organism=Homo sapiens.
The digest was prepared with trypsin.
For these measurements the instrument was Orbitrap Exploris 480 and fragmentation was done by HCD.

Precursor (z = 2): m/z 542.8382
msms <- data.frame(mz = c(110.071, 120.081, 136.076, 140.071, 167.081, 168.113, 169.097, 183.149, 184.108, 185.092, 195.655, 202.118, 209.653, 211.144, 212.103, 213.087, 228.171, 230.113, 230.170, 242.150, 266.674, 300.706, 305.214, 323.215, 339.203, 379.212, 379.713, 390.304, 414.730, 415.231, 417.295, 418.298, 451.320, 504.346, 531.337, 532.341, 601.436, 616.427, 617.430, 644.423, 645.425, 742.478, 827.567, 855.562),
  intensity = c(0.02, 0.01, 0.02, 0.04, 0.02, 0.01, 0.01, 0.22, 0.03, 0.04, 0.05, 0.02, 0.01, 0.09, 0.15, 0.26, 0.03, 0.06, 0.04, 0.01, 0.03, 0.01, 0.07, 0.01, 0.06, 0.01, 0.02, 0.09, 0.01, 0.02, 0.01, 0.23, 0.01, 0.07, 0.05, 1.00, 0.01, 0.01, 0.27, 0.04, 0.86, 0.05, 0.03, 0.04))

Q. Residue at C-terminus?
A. Lysine (K)

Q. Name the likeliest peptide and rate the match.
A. IQTPPPK(tmtpro) (0.90)

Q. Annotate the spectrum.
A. 451.320 y1, 645.425 y3, 742.478 y4, 242.150 b2, 531.337 y2-17, 305.214 whole tag

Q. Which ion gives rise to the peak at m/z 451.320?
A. m/z 451.320 represents y1, namely the last residue (K), charge 1+.

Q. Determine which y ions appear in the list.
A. y1, y3 and y4.

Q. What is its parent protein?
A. Protein PRRC2A (PRRC2A, P48634), residues 876 to 882.